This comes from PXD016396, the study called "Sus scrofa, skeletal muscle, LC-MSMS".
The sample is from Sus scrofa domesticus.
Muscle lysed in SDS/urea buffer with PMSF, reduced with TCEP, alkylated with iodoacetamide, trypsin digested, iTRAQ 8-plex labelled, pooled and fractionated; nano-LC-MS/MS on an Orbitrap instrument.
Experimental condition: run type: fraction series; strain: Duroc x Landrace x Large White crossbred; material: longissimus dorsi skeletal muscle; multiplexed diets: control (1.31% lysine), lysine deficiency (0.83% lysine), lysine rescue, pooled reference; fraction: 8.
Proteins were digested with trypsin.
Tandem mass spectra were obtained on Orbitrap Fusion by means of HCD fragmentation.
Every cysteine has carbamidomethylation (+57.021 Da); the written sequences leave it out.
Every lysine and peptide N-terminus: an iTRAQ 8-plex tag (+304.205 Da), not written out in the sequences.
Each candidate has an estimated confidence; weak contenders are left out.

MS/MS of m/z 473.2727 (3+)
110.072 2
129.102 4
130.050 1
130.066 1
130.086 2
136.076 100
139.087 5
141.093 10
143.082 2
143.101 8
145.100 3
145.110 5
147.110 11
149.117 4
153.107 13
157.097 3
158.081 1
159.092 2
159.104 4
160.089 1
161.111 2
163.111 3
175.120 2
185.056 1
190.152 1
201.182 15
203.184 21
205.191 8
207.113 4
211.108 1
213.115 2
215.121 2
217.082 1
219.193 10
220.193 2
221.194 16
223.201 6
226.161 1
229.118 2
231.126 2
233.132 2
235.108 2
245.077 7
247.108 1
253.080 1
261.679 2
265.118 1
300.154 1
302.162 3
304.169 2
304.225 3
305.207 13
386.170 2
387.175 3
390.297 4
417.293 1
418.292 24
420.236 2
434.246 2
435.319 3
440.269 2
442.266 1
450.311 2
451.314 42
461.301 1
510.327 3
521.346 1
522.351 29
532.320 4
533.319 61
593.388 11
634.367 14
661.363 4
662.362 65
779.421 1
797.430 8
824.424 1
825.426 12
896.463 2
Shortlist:
* LDEYAAK	0.95
Mods: only the fixed ones
Formula: C50[13C]14H104N14[15N]2O19
Calculated monoisotopic mass: 1416.8074 Da
Matched intensity: 62%
Backbone bonds with an ion: 6 of 6
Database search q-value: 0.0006
Neutral mass: 1416.796 Da
Order not fixed by the main ion series: none
Identified fragments: y1 (451.31); y1++ (226.16); y2 (522.35); y2++ (261.68); y3 (593.39); b1 (418.29); b2 (533.32); b3 (662.36); b4 (825.43); b5 (896.46); y5-H2O++ (434.25); a1 (390.30); a3 (634.37); a4 (797.43); int YA-CO (207.11); int DE-CO (217.08); int YA (235.11); int DE (245.08); Y immonium (136.08)